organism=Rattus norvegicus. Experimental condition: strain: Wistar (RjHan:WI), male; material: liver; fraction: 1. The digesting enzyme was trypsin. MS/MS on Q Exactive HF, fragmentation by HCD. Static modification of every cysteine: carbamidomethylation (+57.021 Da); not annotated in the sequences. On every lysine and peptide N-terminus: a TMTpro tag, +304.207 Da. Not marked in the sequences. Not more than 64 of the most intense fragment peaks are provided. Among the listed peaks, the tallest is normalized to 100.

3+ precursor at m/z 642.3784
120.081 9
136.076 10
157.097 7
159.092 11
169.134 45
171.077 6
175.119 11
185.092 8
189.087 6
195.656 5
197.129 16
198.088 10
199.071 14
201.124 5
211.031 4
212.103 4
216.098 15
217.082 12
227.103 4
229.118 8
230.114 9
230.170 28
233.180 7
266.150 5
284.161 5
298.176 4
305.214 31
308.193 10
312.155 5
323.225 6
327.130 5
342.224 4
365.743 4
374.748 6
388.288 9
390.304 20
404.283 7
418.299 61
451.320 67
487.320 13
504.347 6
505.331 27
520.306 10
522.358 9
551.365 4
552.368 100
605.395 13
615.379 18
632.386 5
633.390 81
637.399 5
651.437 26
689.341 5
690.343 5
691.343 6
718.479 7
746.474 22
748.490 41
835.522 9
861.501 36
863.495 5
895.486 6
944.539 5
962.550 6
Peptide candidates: {"ISQLDTQSPVTK": 0.99}
PTMs: only the fixed ones
Elemental formula: C72[13C]14H147N17[15N]4O27
Matched intensity: 79%
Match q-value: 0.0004
Protein match: Pyridine nucleotide-disulfide oxidoreductase domain-containing protein 2 (Pyroxd2, Q68FT3)
Residues: 365-376
Taxon: Rattus norvegicus
Observed mass: 1924.113 Da
Order taken from the database: none
What each peak is:
mz,ion
157.097,internal-SP-CO
169.134,internal-PV-CO
185.092,internal-SP
189.087,internal-DT-CO
197.129,internal-PV
198.088,internal-SQ-H2O
199.071,internal-DT-H2O
201.124,internal-VT
212.103,internal-TQ-H2O
216.098,internal-SQ
217.082,internal-DT
229.118,internal-LD
230.114,internal-TQ
266.150,internal-SPV-H2O
284.161,internal-SPV
298.176,internal-PVT
305.214,cleaved tag
365.743,y_4-H2O(2+)
374.748,y_4(2+)
390.304,a_1
418.299,b_1
451.320,y_1
487.320,b_2-H2O
505.331,b_2
552.368,y_2
605.395,a_3
615.379,b_3-H2O
633.390,b_3
651.437,y_3
718.479,a_4
746.474,b_4
748.490,y_4
835.522,y_5
861.501,b_5
944.539,b_6-H2O
962.550,b_6